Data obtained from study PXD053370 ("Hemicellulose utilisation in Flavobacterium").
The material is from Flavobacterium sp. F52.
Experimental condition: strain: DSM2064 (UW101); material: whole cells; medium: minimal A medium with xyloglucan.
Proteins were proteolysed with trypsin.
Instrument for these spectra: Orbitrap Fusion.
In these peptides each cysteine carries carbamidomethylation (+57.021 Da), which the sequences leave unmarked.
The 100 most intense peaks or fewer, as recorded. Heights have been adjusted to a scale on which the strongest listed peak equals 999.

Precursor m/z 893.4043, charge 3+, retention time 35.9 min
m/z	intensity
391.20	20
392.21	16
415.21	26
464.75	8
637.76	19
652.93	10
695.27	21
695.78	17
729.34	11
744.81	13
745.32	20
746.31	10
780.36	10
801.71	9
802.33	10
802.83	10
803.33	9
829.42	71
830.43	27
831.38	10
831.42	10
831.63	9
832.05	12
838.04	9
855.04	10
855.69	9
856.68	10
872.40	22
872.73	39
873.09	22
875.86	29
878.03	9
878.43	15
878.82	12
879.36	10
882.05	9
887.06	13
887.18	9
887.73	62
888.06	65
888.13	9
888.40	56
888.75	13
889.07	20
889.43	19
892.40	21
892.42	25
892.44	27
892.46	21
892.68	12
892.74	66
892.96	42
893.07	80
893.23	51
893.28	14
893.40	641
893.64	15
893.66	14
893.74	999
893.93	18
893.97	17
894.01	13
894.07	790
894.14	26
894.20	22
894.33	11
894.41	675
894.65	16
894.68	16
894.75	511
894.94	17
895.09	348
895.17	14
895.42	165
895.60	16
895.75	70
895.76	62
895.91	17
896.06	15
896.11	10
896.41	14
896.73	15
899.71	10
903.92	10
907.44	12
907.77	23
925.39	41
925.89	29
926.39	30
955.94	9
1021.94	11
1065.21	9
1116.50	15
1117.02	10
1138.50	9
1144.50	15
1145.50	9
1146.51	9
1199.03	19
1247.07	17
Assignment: WPYDYSNPNHDVDFVPQNVPM[Oxidation]K [strong, 90%]
Modifications: oxidation on M21
Explained intensity: 37%
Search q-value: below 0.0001
From protein: Cytochrome c oxidase subunit 1 (coxN, A0A1G5AK85)
Order not fixed by the main ion series: P2-Y3, D4-H10, P16-V19, P20-K22
Peak assignments: 391.20 y3+, 415.21 y7++, 464.75 y8++, 637.76 b10++, 695.27 b11++, 744.81 b12++, 745.32 b12++ 13C, 802.33 b13++, 802.83 b13++ 13C, 829.42 y7+, 830.43 y7+ 13C, 831.38 y21+++, 831.42 y7+ 13C2, 875.86 b14++, 887.73 p-NH3+++, 888.06 p-NH3+++ 13C, 888.40 p-NH3+++ 13C2, 893.40 p+++, 893.74 p+++ 13C, 925.39 b15++, 925.89 b15++ 13C, 926.39 b15++ 13C2, 1116.50 y19++, 1144.50 b19++